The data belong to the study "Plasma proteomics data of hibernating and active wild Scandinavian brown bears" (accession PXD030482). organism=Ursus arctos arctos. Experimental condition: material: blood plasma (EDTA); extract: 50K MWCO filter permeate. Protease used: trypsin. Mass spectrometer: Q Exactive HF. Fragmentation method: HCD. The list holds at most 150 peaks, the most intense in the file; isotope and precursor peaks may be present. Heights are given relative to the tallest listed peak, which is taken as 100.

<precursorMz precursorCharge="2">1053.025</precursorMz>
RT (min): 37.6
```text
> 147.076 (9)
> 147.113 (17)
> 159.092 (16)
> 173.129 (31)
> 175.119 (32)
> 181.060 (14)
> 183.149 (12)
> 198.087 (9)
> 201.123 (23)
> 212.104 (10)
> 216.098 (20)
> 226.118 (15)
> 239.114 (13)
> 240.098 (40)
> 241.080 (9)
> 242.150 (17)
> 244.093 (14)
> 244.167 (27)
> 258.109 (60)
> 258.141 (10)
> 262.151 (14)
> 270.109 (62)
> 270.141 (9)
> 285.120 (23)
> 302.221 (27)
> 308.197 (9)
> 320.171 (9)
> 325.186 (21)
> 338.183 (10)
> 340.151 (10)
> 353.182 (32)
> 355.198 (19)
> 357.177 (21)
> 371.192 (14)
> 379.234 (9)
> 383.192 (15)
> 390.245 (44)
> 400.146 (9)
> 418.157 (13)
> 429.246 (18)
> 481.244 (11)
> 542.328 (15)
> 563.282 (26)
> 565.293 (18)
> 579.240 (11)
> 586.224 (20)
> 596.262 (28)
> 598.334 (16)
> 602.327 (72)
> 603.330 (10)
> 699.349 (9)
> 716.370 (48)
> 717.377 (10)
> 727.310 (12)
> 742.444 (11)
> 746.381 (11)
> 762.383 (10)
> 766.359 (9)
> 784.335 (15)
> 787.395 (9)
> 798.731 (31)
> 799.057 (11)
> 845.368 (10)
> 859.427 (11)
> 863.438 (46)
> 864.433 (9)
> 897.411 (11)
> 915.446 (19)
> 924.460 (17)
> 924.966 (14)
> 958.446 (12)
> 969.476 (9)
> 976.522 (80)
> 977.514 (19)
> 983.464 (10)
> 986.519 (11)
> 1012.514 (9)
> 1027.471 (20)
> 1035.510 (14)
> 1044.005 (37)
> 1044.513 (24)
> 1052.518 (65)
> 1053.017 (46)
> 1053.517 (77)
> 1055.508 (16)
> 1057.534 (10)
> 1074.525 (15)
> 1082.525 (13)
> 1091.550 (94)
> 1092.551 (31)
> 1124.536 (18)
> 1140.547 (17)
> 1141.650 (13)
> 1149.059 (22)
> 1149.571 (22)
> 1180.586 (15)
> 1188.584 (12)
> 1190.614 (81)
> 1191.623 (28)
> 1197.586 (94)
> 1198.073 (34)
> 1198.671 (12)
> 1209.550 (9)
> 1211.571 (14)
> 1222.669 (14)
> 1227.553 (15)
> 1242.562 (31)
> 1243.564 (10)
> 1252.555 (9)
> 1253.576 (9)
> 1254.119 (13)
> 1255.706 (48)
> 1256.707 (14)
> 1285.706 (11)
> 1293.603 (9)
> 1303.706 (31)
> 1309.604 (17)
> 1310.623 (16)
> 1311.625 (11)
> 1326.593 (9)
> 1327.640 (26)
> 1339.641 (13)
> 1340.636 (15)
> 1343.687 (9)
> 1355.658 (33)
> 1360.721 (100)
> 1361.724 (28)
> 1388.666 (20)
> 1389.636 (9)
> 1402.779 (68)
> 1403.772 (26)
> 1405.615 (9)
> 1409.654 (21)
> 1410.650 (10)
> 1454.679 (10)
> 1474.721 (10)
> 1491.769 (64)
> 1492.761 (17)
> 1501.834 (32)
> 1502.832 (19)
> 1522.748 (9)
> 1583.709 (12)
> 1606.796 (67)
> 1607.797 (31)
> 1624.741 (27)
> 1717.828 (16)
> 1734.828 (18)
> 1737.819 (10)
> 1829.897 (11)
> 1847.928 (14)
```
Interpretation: EQLQDMGLVDLFNPDKSR
Confidence in the match: 99%
Alternative assignments: n/a
Formula: C90H145N25O31S
Monoisotopic mass: 2104.0259 Da
Intensity explained: 47%
Source protein: Antithrombin-III (SERPINC1, A0A452RZB4)
Protein positions: 366-383
Peak assignments:
- 175.119: y1
- 212.104: internal NP
- 216.098: internal QD-CO
- 240.098: b2-H2O
- 241.080: b2-NH3
- 242.150: internal QL
- 244.093: internal QD
- 258.109: b2
- 262.151: y2
- 353.182: b3-H2O
- 357.177: internal LQD
- 371.192: b3
- 390.245: y3
- 481.244: b4-H2O
- 596.262: b5-H2O
- 602.327: y5
- 603.330: y5 isotope
- 699.349: y6-NH3
- 716.370: y6
- 717.377: y6 isotope
- 727.310: b6-H2O
- 746.381: y13++
- 784.335: b7-H2O
- 859.427: y15-NH3++
- 863.438: y7
- 897.411: b8-H2O
- 924.460: y16++
- 924.966: y16++ isotope
- 976.522: y8
- 1044.005: p-H2O++
- 1044.513: p-H2O++ isotope
- 1053.017: p++
- 1053.517: p++ isotope
- 1074.525: y9-NH3
- 1091.550: y9
- 1092.551: y9 isotope
- 1190.614: y10
- 1191.623: y10 isotope
- 1285.706: y11-H2O
- 1303.706: y11
- 1343.687: y12-NH3
- 1360.721: y12
- 1361.724: y12 isotope
- 1474.721: y13-NH3
- 1491.769: y13
- 1492.761: y13 isotope
- 1606.796: y14
- 1607.797: y14 isotope
- 1717.828: y15-NH3
- 1734.828: y15
- 1829.897: y16-H2O
- 1847.928: y16